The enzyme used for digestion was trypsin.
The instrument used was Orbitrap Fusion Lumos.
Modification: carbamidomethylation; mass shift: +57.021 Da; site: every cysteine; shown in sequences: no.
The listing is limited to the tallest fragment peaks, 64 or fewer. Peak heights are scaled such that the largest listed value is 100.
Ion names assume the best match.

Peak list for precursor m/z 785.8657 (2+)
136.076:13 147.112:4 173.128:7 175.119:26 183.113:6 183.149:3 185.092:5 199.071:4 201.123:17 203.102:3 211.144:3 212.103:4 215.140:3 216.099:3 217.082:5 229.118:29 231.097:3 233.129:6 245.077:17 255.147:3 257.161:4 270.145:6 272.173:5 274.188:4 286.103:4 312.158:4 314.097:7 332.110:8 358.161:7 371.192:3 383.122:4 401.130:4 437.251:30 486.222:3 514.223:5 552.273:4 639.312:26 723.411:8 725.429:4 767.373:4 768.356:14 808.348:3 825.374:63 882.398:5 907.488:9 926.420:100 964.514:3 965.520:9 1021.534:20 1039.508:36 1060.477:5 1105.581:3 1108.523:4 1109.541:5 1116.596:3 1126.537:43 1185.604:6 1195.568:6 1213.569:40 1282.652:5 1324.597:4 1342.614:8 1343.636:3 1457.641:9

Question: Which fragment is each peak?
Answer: 136.076 = imm(Y) | 175.119 = y1 | 199.071 = internal ES-H2O | 201.123 = a2 | 215.140 = internal LT | 217.082 = internal ES | 229.118 = b2 | 245.077 = internal DE | 257.161 = y2-NH3 | 274.188 = y2 | 314.097 = internal DES-H2O | 332.110 = internal DES | 358.161 = b3 | 437.251 = y3 | 552.273 = y4 | 639.312 = y5 | 768.356 = y6 | 808.348 = y7-NH3 | 825.374 = y7 | 926.420 = y8 | 1039.508 = y9 | 1108.523 = y10-H2O | 1126.537 = y10 | 1195.568 = y11-H2O | 1213.569 = y11 | 1324.597 = y12-H2O | 1342.614 = y12 | 1457.641 = y13

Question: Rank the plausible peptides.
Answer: {"LDESSLTGESDYVR": "99%"}

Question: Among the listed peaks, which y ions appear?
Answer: y1, y2, y3, y4, y5, y6, y7, y8, y9, y10, y11, y12 and y13.

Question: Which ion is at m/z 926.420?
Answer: m/z 926.420 is due to y8, that is, the last 8 residues (TGESDYVR), charge 1+.

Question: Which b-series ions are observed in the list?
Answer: b2 and b3.